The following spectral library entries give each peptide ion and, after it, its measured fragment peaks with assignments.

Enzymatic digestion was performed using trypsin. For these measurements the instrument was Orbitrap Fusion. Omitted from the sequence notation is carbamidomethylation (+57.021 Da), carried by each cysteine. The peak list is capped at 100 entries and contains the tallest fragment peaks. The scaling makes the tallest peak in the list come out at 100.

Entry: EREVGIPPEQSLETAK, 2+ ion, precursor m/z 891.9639
peak 121.719 / 2
peak 121.864 / 2
peak 122.456 / 2
peak 129.102 / 8 (y1-H2O+)
peak 129.216 / 2
peak 130.086 / 3 (y1-NH3+)
peak 130.197 / 2
peak 145.446 / 2
peak 147.113 / 11 (y1+)
peak 175.118 / 3
peak 201.124 / 3 (y2-NH3+)
peak 206.091 / 3
peak 218.150 / 10 (y2+)
peak 228.279 / 2
peak 229.108 / 3
peak 238.733 / 2
peak 240.098 / 3
peak 249.349 / 2
peak 253.911 / 2
peak 257.124 / 4
peak 269.124 / 4 (b2-NH3+)
peak 283.028 / 2
peak 286.151 / 3 (b2+)
peak 319.197 / 18 (y3+)
peak 360.030 / 3
peak 385.808 / 3
peak 424.375 / 3
peak 430.228 / 4 (y4-H2O+)
peak 448.241 / 7 (y4+)
peak 452.214 / 5 (internal PPEQ)
peak 454.517 / 3
peak 478.271 / 3
peak 484.117 / 3
peak 539.246 / 3 (internal PPEQS)
peak 561.326 / 4 (y5+)
peak 565.873 / 3
peak 571.282 / 8 (b5+)
peak 582.664 / 3
peak 584.644 / 4
peak 602.803 / 6 (b11-H2O++)
peak 611.806 / 4 (b11++)
peak 624.334 / 3
peak 648.355 / 7 (y6+)
peak 656.373 / 31 (a6+)
peak 666.357 / 11 (b6-H2O+)
peak 684.368 / 100 (b6+)
peak 721.820 / 4
peak 776.415 / 5 (y7+)
peak 781.372 / 10
peak 783.395 / 4 (b14++)
peak 793.419 / 5
peak 793.923 / 5
peak 798.923 / 5
peak 809.912 / 5 (b15-H2O++)
peak 827.444 / 10 (y15++)
peak 834.482 / 16
peak 842.517 / 4
peak 842.911 / 11
peak 843.455 / 4
peak 869.950 / 3
peak 882.417 / 5
peak 882.960 / 34 (parent-H2O++)
peak 953.451 / 4
peak 1002.512 / 7 (y9+)
peak 1007.515 / 16 (b9+)
peak 1053.530 / 4
peak 1079.533 / 5
peak 1081.551 / 5 (y10-H2O+)
peak 1099.562 / 53 (y10+)
peak 1135.574 / 9 (b10+)
peak 1307.700 / 5 (a12+)
peak 1335.682 / 7 (b12+)
peak 1464.730 / 11 (b13+)
peak 1565.783 / 5 (b14+)
peak 1636.809 / 5 (b15+)
peak 1724.284 / 3
Assignment confidence: 0.99

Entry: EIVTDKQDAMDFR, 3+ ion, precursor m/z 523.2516
peak 120.081 / 13 (immonium F)
peak 129.066 / 14
peak 129.102 / 23
peak 136.076 / 9
peak 141.066 / 6
peak 157.133 / 6
peak 167.055 / 6
peak 169.052 / 6
peak 172.072 / 12
peak 173.128 / 6
peak 175.119 / 21 (y1+)
peak 181.097 / 5
peak 185.128 / 9
peak 185.164 / 5
peak 191.118 / 11
peak 197.128 / 65
peak 200.139 / 7
peak 201.123 / 6
peak 215.139 / 75 (a2+)
peak 221.128 / 36
peak 225.123 / 14 (b2-H2O+)
peak 226.119 / 5
peak 228.134 / 6
peak 230.077 / 20
peak 240.134 / 5
peak 243.134 / 14 (b2+)
peak 255.109 / 6
peak 270.144 / 6
peak 272.172 / 9
peak 283.048 / 5
peak 285.155 / 15
peak 288.203 / 5
peak 299.062 / 7
peak 300.061 / 7
peak 301.058 / 33
peak 301.114 / 23
peak 303.058 / 5
peak 303.213 / 6
peak 313.192 / 25
peak 322.187 / 61 (y2+)
peak 334.572 / 5
peak 339.166 / 15
peak 359.029 / 8
peak 369.224 / 30
peak 369.735 / 6
peak 371.241 / 6
peak 372.187 / 6 (internal DKQ)
peak 389.723 / 8
peak 408.187 / 9
peak 417.034 / 8
peak 419.032 / 8
peak 430.894 / 6
peak 437.167 / 13
peak 437.214 / 10 (y3+)
peak 439.645 / 5
peak 454.192 / 17
peak 455.268 / 15
peak 455.768 / 33
peak 482.310 / 7
peak 488.278 / 5
peak 512.309 / 18
peak 528.326 / 25
peak 547.329 / 7
peak 547.828 / 17
peak 568.256 / 10 (y4+)
peak 588.261 / 8
peak 596.350 / 6
peak 597.351 / 9
peak 605.343 / 9
peak 613.776 / 13 (y10++)
peak 625.379 / 100
peak 635.339 / 8
peak 639.294 / 14 (y5+)
peak 653.853 / 9
peak 661.859 / 6
peak 662.365 / 14
peak 663.310 / 9 (y11++)
peak 667.390 / 7
peak 668.396 / 21
peak 686.811 / 6
peak 738.466 / 10
peak 739.463 / 10
peak 754.323 / 12 (y6+)
peak 779.419 / 8
peak 789.928 / 7
peak 795.448 / 12
peak 796.451 / 32
peak 803.428 / 7
peak 826.386 / 6
peak 852.512 / 7
peak 882.378 / 18 (y7+)
peak 894.512 / 6
peak 909.530 / 16
peak 910.530 / 31
peak 933.488 / 8
peak 1023.616 / 7
peak 1096.755 / 5
peak 1237.221 / 5
peak 1370.587 / 6
peak 1486.207 / 5
Assignment confidence: 0.99

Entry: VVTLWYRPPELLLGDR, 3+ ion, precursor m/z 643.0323
peak 120.080 / 3
peak 121.968 / 1
peak 125.769 / 1
peak 130.831 / 2
peak 136.076 / 2 (immonium Y)
peak 137.418 / 2
peak 150.272 / 2
peak 152.415 / 2
peak 157.108 / 2 (y1-H2O+)
peak 158.092 / 4 (y1-NH3+)
peak 159.091 / 20 (immonium W)
peak 171.149 / 57 (a2+)
peak 175.119 / 35 (y1+)
peak 186.543 / 2
peak 187.086 / 2
peak 187.144 / 25 (internal TL-CO)
peak 191.729 / 2
peak 197.128 / 3 (internal TL-H2O)
peak 199.144 / 33 (b2+)
peak 201.123 / 3 (internal VT)
peak 215.138 / 10 (internal TL)
peak 268.201 / 2
peak 282.181 / 21 (b3-H2O+)
peak 300.170 / 3 (internal LW)
peak 300.191 / 13 (b3+)
peak 303.144 / 9
peak 312.591 / 2
peak 322.154 / 4
peak 330.141 / 4 (y3-NH3+)
peak 333.333 / 2
peak 347.166 / 3 (y3+)
peak 367.271 / 2
peak 443.226 / 2 (y4-NH3+)
peak 460.250 / 4 (y4+)
peak 472.198 / 3
peak 505.287 / 12 (y9++)
peak 506.250 / 5 (internal WYR)
peak 573.336 / 9 (y5+)
peak 583.337 / 5 (y10++)
peak 585.568 / 3
peak 589.903 / 2
peak 619.337 / 3 (internal LWYR)
peak 664.868 / 38 (y11++)
peak 686.419 / 14 (y6+)
peak 720.380 / 9
peak 721.633 / 2
peak 731.630 / 2
peak 740.892 / 3
peak 757.908 / 84 (y12++)
peak 795.974 / 2
peak 814.450 / 24 (y13++)
peak 842.963 / 9
peak 864.974 / 100 (y14++)
peak 870.470 / 3
peak 912.515 / 10 (y8+)
peak 914.502 / 3 (y15++)
peak 915.010 / 9
peak 935.123 / 2
peak 942.481 / 5
peak 992.546 / 7 (y9-NH3+)
peak 1009.169 / 2
peak 1009.566 / 74 (y9+)
peak 1055.564 / 3
peak 1148.641 / 4 (y10-NH3+)
peak 1181.584 / 3
peak 1311.701 / 8 (y11-NH3+)
peak 1340.694 / 4
peak 1535.157 / 3
peak 1554.820 / 8
peak 1622.359 / 3
peak 1699.078 / 3
Assignment confidence: 0.99